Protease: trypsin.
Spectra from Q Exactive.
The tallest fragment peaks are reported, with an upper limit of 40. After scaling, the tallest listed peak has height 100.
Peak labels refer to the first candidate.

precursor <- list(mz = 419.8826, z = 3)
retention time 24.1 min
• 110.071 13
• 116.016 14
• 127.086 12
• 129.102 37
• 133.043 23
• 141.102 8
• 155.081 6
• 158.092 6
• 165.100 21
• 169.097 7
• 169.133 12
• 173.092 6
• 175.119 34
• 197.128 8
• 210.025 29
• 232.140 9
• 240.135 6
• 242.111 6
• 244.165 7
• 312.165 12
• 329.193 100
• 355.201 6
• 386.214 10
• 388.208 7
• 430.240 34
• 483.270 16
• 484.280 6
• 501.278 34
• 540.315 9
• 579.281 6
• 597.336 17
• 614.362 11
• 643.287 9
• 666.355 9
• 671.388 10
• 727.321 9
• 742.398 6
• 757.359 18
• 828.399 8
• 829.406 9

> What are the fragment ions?
internal-PG-CO = 127.09, imm(C(cam)) = 133.04, internal-PG = 155.08, y1-NH3 = 158.09, y3²⁺ = 165.10, internal-AT = 173.09, y1 = 175.12, y2 = 232.14, internal-PGS = 242.11, y3-NH3 = 312.17, y3 = 329.19, y4 = 430.24, y5-H2O = 483.27, y5 = 501.28, b6 = 540.32, b7 = 597.34, b8 = 757.36, b9 = 828.40

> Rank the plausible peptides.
{"KPGSIGGC(+57.02)ATPGR": "99%"}

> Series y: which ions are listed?
y1, y2, y3, y4 and y5.

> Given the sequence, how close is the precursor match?
The calculated value is m/z 419.8838, and the resulting error is -2.8 ppm.

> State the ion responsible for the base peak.
m/z 329.193 is assigned as y3, that is, the last 3 residues (PGR), charge 1+.

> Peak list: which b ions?
b6, b7, b8 and b9.